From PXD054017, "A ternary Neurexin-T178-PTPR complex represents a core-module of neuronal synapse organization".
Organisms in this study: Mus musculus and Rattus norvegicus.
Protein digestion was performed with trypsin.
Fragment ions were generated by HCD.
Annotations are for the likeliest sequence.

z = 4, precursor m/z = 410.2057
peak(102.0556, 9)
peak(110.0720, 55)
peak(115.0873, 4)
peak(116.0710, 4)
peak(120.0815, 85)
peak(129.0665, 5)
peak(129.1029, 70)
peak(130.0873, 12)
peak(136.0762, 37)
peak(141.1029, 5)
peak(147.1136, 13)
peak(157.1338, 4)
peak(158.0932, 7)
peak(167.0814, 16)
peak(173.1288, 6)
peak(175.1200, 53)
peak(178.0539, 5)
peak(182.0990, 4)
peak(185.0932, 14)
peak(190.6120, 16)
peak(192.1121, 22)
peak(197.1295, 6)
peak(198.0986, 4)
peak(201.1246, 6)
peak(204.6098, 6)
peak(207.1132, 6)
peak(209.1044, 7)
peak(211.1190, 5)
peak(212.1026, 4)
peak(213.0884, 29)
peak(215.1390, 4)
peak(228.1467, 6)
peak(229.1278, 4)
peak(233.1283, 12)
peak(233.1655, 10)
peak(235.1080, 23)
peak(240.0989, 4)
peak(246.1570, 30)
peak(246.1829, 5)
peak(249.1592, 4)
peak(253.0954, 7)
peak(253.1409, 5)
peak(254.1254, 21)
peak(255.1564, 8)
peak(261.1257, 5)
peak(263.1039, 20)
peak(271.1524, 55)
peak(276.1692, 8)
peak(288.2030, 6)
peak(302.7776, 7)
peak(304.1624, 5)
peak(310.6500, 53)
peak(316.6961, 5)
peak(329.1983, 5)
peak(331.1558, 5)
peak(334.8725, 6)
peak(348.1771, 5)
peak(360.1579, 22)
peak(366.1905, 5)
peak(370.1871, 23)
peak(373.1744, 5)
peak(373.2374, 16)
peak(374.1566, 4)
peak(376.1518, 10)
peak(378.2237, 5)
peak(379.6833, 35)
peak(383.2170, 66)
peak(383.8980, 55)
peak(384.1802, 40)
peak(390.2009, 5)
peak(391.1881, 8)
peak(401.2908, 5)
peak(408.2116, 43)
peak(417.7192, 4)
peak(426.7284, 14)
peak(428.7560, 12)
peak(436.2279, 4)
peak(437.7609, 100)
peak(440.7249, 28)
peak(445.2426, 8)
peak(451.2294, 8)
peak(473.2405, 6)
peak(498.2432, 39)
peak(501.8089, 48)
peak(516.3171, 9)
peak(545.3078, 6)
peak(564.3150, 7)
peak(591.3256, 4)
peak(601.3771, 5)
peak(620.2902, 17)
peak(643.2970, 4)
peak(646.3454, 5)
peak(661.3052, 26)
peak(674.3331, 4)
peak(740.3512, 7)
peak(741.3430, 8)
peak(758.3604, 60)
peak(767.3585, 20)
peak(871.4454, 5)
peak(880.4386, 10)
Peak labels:
175.1200,y1
246.1570,y2
383.2170,y3
192.1121,y3^2+
498.2432,y4
661.3052,y5
331.1558,y5^2+
758.3604,y6
379.6833,y6^2+
871.4454,y7
436.2279,y7^2+
271.1524,b2
408.2116,b3
204.6098,b3^2+
620.2902,b5
310.6500,b5^2+
767.3585,b6
384.1802,b6^2+
880.4386,b7
440.7249,b7^2+
158.0932,y1-NH3
228.1467,y2-H2O
229.1278,y2-NH3
366.1905,y3-NH3
643.2970,y5-H2O
740.3512,y6-H2O
741.3430,y6-NH3
253.1409,b2-H2O
254.1254,b2-NH3
390.2009,b3-H2O
391.1881,b3-NH3
185.0932,int PD-CO
209.1044,int HA
213.0884,int PD
233.1283,int PY-CO
235.1080,int DF-CO
253.0954,int DH
261.1257,int PY
263.1039,int DF
360.1579,int PDF
376.1518,int PYD
473.2405,int PDFL
110.0720,imm H
120.0815,imm F
136.0762,imm Y
Proposed peptide: NRHPDFLPYDHAR (confidence 99%)
Modifications: none
Formula: C73H104N24O20
Monoisotopic mass: 1636.7859 Da
Matched intensity: 62%